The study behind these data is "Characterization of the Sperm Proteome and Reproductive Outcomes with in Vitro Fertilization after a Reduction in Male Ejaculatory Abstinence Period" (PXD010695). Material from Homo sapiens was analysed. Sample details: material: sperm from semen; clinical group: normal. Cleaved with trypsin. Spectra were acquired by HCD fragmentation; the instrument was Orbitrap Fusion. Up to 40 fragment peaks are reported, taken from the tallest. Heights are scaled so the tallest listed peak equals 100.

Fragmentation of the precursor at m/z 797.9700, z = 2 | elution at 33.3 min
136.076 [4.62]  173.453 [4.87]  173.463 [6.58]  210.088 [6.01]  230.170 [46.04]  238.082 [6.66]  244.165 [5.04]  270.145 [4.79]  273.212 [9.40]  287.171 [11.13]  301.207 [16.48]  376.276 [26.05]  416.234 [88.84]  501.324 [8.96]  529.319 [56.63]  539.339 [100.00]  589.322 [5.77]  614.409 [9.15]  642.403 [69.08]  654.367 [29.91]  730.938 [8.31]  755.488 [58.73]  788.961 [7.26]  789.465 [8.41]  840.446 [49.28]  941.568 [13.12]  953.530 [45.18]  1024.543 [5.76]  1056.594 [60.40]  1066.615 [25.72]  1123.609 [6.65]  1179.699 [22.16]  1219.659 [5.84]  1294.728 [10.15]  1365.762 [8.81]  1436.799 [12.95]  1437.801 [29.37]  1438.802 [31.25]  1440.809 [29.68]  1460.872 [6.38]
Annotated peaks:
m/z 136.076: Y immonium
m/z 230.170: tag ion
m/z 273.212: a1
m/z 301.207: b1
m/z 376.276: y1
m/z 416.234: b2
m/z 501.324: a3
m/z 529.319: b3
m/z 539.339: y2
m/z 614.409: a4
m/z 642.403: b4
m/z 654.367: y3
m/z 755.488: b5
m/z 788.961: parent-H2O²⁺
m/z 789.465: parent-H2O²⁺+i
m/z 840.446: y4
m/z 941.568: b6
m/z 953.530: y5
m/z 1056.594: b7
m/z 1066.615: y6
m/z 1179.699: y7
m/z 1219.659: b8
m/z 1294.728: y8
ID: (+229.16)-ADIILWDYK(+229.16) (firm)
Modifications: a TMT 6/10/11-plex tag on the N-terminus and a TMT 6/10/11-plex tag on K9
Chemical formula: C71[13C]8H121N13[15N]2O19
Monoisotopic mass: 1593.9172 Da
Precursor mass error: +5.2 ppm
Share of listed intensity explained: 80%
Bonds covered: 8 of 8
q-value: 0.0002
Measured neutral mass: 1593.925 Da
Order not fixed by the main ion series: none